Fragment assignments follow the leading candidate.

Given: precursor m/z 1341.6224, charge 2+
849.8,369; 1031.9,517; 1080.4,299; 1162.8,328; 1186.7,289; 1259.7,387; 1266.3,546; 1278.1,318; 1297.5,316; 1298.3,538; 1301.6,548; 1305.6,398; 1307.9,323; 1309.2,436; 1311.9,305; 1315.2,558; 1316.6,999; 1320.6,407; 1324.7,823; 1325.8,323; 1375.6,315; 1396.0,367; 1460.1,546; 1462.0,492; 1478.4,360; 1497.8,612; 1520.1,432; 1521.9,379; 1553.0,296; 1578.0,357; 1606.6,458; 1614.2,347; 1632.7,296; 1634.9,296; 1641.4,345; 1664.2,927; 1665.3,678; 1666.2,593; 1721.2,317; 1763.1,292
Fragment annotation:
y7	849.8
y10	1162.8
y11	1278.1
y13	1520.1
y15	1664.2
y15 13C	1665.3
y16	1763.1
Peptide: IGMGGGAASSMVSGQNDAELDFNAVQR
Probability correct: 0.90
Close rivals: n/a
Mods: none
Molecular formula: C109H176N34O41S2
Calculated monoisotopic mass: 2681.2174 Da
Error: +4.8 ppm
Bonds covered: 6 of 26
Measured neutral mass: 2681.230 Da
Order taken from the database: I1-M11, S13-G14, Q15-N16, A18-L20, D21-R27

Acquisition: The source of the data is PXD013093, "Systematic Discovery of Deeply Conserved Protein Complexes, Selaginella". The material is from Selaginella moellendorffii. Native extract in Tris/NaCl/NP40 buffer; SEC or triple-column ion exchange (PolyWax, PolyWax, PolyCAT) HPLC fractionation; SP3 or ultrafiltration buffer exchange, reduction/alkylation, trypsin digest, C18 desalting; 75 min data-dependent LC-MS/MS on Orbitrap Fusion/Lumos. The sample: run type: fraction series; material: green tissue; extract: native protein extract, size exclusion chromatography; fraction: SEC fraction 20. Protease for the digest: trypsin. Acquired on Orbitrap Fusion Lumos. Low-resolution MS/MS; allow 0.5 m/z on fragment masses.